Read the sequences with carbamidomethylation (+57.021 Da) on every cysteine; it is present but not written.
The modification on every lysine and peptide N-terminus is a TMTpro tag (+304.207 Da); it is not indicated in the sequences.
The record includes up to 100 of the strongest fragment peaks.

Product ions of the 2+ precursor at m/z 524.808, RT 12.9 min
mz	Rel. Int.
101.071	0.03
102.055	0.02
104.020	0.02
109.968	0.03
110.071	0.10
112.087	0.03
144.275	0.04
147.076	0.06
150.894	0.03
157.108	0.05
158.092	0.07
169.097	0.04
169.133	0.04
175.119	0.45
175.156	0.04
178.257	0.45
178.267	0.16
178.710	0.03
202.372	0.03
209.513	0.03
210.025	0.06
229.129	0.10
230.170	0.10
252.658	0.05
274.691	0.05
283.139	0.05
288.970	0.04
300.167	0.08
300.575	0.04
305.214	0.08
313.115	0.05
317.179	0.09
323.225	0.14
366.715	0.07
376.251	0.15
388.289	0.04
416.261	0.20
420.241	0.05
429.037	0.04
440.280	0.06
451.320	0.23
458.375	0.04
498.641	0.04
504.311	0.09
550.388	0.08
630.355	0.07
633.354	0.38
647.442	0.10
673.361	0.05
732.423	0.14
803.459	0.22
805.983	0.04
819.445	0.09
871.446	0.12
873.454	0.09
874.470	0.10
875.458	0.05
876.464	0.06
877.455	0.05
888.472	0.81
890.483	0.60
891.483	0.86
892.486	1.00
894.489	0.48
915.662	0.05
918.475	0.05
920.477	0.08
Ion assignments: y1 +R = 175.119, y4 +VAA = 416.261, y6 +QE = 673.361, b1 +A = 376.251, b2 +Q = 504.311, b3 +E = 633.354, b4 +V = 732.423, b5 +A = 803.459, y1-H2O = 157.108, y1-NH3 = 158.092, y2-NH3 = 229.129, y3-NH3 = 300.167, Imm-Q = 101.071, Imm-E = 102.055, Imm-R-NH3 = 112.087, intact tag = 305.214
Top candidate: AQEVAAR (95%)
Molecular formula: C38[13C]7H78N12[15N]2O14; Monoisotopic mass: 1047.5997 Da; Explained intensity: 23%; Bonds covered: 6 of 6; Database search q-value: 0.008; Protein: Uncharacterized protein (1810009N02Rik, Q9D927); Position in protein: 66-72

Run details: Sample: Mus musculus. Conditions of this sample: material: heart. Proteolysis: trypsin. Instrument: Orbitrap Fusion Lumos, HCD.